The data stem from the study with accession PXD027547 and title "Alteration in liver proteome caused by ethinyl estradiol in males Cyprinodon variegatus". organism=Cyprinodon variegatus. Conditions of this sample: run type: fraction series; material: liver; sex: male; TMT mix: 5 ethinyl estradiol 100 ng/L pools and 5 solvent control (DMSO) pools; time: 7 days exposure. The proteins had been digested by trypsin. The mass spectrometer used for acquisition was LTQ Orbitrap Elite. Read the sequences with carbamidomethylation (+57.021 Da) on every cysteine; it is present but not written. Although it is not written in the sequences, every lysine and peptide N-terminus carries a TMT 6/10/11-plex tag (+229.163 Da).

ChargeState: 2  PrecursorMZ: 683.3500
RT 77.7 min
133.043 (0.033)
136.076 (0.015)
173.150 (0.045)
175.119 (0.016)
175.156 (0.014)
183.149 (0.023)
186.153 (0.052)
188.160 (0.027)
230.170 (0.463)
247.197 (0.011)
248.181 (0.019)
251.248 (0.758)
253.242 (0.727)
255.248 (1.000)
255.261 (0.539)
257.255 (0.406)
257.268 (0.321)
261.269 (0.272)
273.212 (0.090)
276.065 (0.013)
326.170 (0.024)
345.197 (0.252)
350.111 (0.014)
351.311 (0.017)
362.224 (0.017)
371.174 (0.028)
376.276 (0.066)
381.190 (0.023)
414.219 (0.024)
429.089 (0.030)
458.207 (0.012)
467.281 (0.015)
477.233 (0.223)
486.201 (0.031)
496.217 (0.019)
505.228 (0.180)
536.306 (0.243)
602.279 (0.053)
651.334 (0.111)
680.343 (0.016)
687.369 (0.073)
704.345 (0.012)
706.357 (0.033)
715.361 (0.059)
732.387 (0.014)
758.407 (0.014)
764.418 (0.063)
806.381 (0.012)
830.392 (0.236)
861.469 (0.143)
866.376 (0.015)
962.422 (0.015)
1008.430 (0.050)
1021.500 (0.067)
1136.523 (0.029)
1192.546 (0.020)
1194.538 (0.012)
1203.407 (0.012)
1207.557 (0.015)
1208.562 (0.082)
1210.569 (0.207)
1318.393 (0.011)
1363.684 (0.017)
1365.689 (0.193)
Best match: DCPLDCK - 0.99
Mods: only the fixed ones | Error: +1.5 ppm | Matched intensity: 33% | Neutral mass: 1364.685 Da | Order not shown by the fragments: none
Explained peaks: 133.043 immonium C(cam), 230.170 tag ion, 326.170 internal-PLD, 345.197 b(1), 371.174 internal-CPL, 376.276 y(1), 477.233 a(2), 486.201 internal-CPLD, 505.228 b(2), 536.306 y(2), 602.279 b(3), 651.334 y(3), 687.369 a(4), 715.361 b(4), 764.418 y(4), 830.392 b(5), 861.469 y(5), 1021.500 y(6), 1365.689 parent